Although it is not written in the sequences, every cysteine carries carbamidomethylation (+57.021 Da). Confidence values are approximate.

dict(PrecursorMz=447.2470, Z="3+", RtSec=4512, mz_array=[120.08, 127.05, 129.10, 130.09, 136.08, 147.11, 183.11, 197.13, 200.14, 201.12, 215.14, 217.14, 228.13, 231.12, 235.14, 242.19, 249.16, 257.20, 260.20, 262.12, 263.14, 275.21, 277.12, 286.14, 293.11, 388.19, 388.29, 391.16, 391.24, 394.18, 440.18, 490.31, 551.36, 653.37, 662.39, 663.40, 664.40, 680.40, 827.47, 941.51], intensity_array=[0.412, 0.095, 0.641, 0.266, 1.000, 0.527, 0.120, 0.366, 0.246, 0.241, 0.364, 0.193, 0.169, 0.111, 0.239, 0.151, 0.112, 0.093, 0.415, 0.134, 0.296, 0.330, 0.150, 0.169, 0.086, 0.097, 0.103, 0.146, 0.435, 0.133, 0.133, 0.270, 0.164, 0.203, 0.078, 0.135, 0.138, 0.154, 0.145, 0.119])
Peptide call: IGDLNFEYIKK (confidence 0.99)
Mods: none
Molecular formula: C63H98N14O18
Calculated mass: 1338.7184 Da
Precursor error: +0.6 ppm
Intensity explained: 48%
From protein: threonine ammonia-lyase (ilvA, D5RDB3)
Position in protein: 236-246
Protein's organism: Fusobacterium nucleatum
Measured neutral mass: 1338.719 Da
Order not fixed by the main ion series: I1-D3
Peak identities: 136.08 = imm(Y), 129.10 = y1-H2O, 147.11 = y1, 120.08 = imm(F), 275.21 = y2, 130.09 = y1-NH3, 286.14 = b3, 551.36 = y4, 680.40 = y5, 391.16 = int NFE, 827.47 = y6, 440.18 = int FEY, 941.51 = y7, 388.29 = y3, 257.20 = y2-H2O, 662.39 = y5-H2O

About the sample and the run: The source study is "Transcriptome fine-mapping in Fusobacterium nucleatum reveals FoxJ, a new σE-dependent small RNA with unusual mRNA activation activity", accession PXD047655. Organism: Fusobacterium nucleatum subsp. nucleatum ATCC 23726. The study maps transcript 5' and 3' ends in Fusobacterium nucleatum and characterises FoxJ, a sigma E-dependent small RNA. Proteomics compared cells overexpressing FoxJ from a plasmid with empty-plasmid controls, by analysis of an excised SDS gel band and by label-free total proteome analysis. Conditions of this sample: strain: ATCC 23726; material: cells; genome: NZ_CP028109.1. The protease used was trypsin. Run on Orbitrap Fusion, fragmented with HCD.